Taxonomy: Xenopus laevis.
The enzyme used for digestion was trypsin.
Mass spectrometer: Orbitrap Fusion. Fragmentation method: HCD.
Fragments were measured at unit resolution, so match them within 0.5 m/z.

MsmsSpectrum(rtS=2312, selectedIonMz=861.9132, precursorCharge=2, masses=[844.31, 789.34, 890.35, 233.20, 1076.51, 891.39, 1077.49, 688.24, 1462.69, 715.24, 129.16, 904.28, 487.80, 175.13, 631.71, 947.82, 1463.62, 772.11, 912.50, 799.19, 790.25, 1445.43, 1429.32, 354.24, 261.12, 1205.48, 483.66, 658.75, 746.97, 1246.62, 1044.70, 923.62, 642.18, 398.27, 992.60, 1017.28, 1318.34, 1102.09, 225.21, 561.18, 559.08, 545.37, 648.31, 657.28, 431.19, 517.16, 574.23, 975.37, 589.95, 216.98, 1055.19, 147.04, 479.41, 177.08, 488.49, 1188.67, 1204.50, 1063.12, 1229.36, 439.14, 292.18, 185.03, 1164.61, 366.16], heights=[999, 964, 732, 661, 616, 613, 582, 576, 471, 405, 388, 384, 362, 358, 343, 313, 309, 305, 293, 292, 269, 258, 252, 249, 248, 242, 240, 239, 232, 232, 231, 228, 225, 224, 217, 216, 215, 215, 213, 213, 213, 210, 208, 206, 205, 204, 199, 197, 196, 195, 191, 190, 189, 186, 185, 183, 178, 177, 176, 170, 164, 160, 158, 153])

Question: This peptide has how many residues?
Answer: Residues: 14.

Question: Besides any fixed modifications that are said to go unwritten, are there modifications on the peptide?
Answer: No reportable modification.

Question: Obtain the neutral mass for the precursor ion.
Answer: From (m/z − 1.00728) × 2 we get 1721.812 Da.

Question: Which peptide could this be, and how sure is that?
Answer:
#1 IFGSNQWTTEQQQR: 99%

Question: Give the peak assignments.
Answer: y1 at 175.13, a2 at 233.20, b2 at 261.12, y3 at 431.19, y5 at 688.24, y6 at 789.34, y6 isotope at 790.25, y7 at 890.35, y8 at 1076.51, b10 at 1164.61, y9 at 1204.50, y12 at 1462.69, y12 isotope at 1463.62

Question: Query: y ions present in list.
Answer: y1, y3, y5, y6, y7, y8, y9 and y12.

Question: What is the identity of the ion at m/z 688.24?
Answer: The peak at m/z 688.24 comes from y5, that is, the last 5 residues (EQQQR), charge 1+.

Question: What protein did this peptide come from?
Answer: ADP ribosylation factor like GTPase 6 interacting protein 1 S homeolog (arl6ip1.S, Q642Q4), residues 91 to 104.